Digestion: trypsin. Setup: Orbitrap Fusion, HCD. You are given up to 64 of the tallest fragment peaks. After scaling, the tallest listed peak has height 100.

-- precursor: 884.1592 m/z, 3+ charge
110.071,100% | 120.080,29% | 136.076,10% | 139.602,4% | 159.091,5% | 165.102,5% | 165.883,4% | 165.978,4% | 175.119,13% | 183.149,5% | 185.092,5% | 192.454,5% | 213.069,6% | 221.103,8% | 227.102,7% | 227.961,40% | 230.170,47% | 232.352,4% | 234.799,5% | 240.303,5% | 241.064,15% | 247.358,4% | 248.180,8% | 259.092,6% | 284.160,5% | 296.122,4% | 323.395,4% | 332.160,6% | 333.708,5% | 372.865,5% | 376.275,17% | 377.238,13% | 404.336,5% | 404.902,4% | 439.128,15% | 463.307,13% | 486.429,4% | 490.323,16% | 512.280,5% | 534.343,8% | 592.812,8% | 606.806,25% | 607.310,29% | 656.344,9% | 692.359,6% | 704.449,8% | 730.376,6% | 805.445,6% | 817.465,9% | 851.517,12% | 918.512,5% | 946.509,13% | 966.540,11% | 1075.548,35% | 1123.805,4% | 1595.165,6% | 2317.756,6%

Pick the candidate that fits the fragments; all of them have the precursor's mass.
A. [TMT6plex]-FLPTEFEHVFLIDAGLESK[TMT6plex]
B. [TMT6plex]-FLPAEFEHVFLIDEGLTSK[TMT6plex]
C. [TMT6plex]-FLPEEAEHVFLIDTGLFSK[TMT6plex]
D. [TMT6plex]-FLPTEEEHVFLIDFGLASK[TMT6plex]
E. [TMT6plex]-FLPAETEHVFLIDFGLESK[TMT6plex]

D ([TMT6plex]-FLPTEEEHVFLIDFGLASK[TMT6plex]). Matching the b and y ions to the spectrum gives 5 for A, 4 for B, 4 for C, 13 for D and 5 for E.

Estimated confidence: 0.99
Fragment annotation: y1 at 376.275, y2 at 463.307, y3 at 534.343, y5 at 704.449, y6 at 851.517, y7 at 966.540, b1 at 377.238, b2 at 490.323, b5 at 817.465, b6 at 946.509, b7 at 1075.548, b8^2+ at 606.806, b9^2+ at 656.344, a6 at 918.512, EE internal at 259.092, immonium H at 110.071, immonium F at 120.080, cleaved tag at 230.170, b8^2+ 13C at 607.310